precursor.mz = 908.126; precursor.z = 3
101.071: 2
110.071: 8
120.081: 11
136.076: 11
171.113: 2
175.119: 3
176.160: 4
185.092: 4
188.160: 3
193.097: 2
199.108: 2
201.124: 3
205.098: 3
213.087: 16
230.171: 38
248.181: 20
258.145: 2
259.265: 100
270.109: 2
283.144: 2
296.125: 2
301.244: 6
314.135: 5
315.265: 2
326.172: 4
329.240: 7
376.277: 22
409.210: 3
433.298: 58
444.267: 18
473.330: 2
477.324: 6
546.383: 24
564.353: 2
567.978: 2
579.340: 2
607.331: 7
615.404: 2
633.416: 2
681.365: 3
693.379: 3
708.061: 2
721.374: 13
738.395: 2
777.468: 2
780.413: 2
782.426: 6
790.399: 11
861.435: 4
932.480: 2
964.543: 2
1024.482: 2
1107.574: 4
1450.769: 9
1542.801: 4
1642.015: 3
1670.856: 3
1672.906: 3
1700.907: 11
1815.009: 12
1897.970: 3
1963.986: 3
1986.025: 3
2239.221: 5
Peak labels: 433.298 (y_2), 230.171 (whole tag), 546.383 (y_3), 376.277 (y_1), 444.267 (b_2), 721.374 (b_4), 120.081 (imm F), 136.076 (imm Y), 329.240 (b_1), 607.331 (b_3), 301.244 (a_1), 314.135 (int. TPD), 326.172 (int. PDL), 693.379 (a_4), 101.071 (imm Q), 296.125 (int. TPD-H2O), 579.340 (a_3), 258.145 (int. GVT)
ID: (+229.16)-VDYNCAQGYFGVTPDLTCLGK(+229.16)
Match confidence: 0.90
Alternative assignments: -
Elemental formula: C116[13C]8H190N26[15N]2O36S2
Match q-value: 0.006
Order not fixed by the main ion series: C5-C18

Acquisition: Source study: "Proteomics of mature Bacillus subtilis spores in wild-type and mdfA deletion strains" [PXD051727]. Species: Bacillus subtilis PY79. Sample details: strain: PY79; material: mature spores; extract: high pH reversed-phase peptide fraction; fraction: 6. Protease for the digest: trypsin. The peptides were measured on Orbitrap Fusion.